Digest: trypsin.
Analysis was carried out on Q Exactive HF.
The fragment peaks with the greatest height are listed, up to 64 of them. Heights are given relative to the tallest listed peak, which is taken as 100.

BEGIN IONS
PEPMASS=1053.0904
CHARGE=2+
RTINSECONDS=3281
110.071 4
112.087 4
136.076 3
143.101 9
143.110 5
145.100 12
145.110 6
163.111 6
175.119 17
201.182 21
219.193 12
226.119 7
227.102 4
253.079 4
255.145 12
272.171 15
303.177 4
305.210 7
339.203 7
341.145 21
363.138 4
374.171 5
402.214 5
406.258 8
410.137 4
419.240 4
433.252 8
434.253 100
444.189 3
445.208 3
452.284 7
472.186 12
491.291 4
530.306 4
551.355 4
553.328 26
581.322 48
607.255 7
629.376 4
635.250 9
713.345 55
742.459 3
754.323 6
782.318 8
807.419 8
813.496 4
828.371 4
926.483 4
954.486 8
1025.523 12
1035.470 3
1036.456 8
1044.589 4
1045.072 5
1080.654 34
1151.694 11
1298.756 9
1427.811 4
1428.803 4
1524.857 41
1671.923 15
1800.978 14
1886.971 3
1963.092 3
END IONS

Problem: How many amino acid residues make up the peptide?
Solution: 17 residues.

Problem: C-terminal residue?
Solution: Arginine (R)

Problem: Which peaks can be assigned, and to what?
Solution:
mz,ion
175.12,y1
303.18,y3
530.31,y5
629.38,y6
742.46,y7
813.50,y8
1080.65,y11
1151.69,y12
1298.76,y13
1427.81,y14
1524.86,y15
1671.92,y16
434.25,b1
581.32,b2
807.42,b4
954.49,b5
1025.52,b6
406.26,a1
553.33,a2
1044.59,p-NH3++
226.12,internal APG
227.10,internal PE
339.20,internal APGL
374.17,internal FPE
445.21,internal PEFA
452.28,internal PGLAI
551.36,internal PGLAIV
112.09,imm. R-NH3
1428.80,y14 isotope

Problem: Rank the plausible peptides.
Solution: {"[+304.2054]-EFPEFAPGLAIVQVGAR": "99%"}